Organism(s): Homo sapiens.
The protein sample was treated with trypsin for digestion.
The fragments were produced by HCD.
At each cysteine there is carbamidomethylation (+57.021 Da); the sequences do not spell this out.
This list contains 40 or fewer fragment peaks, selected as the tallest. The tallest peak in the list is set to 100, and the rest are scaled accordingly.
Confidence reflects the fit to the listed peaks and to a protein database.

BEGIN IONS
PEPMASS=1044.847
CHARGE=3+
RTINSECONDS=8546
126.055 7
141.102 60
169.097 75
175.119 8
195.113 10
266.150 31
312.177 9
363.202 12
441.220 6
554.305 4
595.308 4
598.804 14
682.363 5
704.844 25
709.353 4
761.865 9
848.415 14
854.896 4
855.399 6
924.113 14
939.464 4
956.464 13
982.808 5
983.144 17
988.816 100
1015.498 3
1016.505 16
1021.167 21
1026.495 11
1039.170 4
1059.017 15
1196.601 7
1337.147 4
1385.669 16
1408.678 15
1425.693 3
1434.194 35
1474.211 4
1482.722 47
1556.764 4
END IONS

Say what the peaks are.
{"175.12": "y1 +R", "312.18": "y2 +H", "441.22": "y3 +E", "554.31": "y4 +L", "682.36": "y5 +Q", "939.46": "y7 +QE", "1026.50": "y8 +S", "1196.60": "y10 +GL", "598.80": "y10++", "1408.68": "y12 +PD", "704.84": "y12++", "761.87": "y13++ +N", "854.90": "y15++ +GE", "1059.02": "y19++", "1337.15": "y25++", "1385.67": "y26++ +P", "1434.19": "y27++ +P", "956.46": "y27+++", "1482.72": "y28++ +P", "988.82": "y28+++", "1021.17": "y29+++ +P", "169.10": "b2 +AP", "266.15": "b3 +P", "363.20": "b4 +P", "1016.51": "b11", "1425.69": "y27-NH3++", "1474.21": "y28-NH3++", "141.10": "a2", "1039.17": "prec-NH3+++", "195.11": "PP internal", "595.31": "PPTLGE internal", "855.40": "y15++ M+1"}

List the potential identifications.
APPPPPVSSGEPPTLGENPDGLSQEQLEHR, 0.99